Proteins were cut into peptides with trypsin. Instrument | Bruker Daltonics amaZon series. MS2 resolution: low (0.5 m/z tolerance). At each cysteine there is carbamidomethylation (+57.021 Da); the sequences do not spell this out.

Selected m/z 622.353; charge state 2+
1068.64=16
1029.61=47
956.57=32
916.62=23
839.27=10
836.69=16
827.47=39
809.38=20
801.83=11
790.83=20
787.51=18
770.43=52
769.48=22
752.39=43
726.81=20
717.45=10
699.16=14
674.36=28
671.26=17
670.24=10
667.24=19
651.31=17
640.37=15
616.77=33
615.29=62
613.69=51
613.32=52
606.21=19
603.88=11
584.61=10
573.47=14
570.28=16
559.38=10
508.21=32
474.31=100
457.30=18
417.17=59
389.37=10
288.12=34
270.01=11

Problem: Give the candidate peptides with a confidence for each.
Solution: DLVELTVGELR
Estimated confidence: 99%
Other candidates: nothing close

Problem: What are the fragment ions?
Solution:
* 288.12 = y(2)
* 417.17 = y(3)
* 457.30 = b(4)
* 474.31 = y(4)
* 508.21 = y(9)^2
* 570.28 = b(5)
* 573.47 = y(5)
* 613.32 = parent-18^2
* 671.26 = b(6)
* 674.36 = y(6)
* 752.39 = b(7)-18
* 769.48 = y(7)-18
* 770.43 = b(7)
* 787.51 = y(7)
* 809.38 = b(8)-18
* 827.47 = b(8)
* 916.62 = y(8)
* 956.57 = b(9)